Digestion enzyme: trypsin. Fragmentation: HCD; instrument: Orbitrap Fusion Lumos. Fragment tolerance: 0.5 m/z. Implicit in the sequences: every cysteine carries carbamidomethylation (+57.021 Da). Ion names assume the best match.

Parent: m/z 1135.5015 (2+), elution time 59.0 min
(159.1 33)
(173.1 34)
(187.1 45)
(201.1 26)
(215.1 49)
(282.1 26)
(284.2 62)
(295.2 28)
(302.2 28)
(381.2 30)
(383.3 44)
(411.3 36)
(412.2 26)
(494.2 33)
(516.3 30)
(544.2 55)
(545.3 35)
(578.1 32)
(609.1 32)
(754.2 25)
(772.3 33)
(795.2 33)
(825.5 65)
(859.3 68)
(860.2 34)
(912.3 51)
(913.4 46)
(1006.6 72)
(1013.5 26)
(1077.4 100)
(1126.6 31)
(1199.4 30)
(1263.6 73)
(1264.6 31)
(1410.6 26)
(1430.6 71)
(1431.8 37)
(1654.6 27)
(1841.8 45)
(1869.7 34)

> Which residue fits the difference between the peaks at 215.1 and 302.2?
For a gap of 87.1, the match is serine (S), with residue mass 87.0.

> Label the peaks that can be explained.
y4 (494.2), y5 (609.1), y6 (772.3), y7 (859.3), y8 (1006.6), y9 (1077.4), y10 (1263.6), y11 (1410.6), y13 (1654.6), y15 (1869.7), b2 (215.1), b3 (302.2), y2-NH3 (201.1), y6-H2O (754.2), b3-H2O (284.2), b4-H2O (383.3), a2 (187.1), parent-H2O^2 (1126.6), imm. W (159.1), y10 iso1 (1264.6)

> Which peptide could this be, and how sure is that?
TLSVSQDEFWAFSYDEM[+15.9949]AK (confidence 0.99)

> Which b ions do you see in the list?
b2 and b3.

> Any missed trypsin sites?
No missed sites.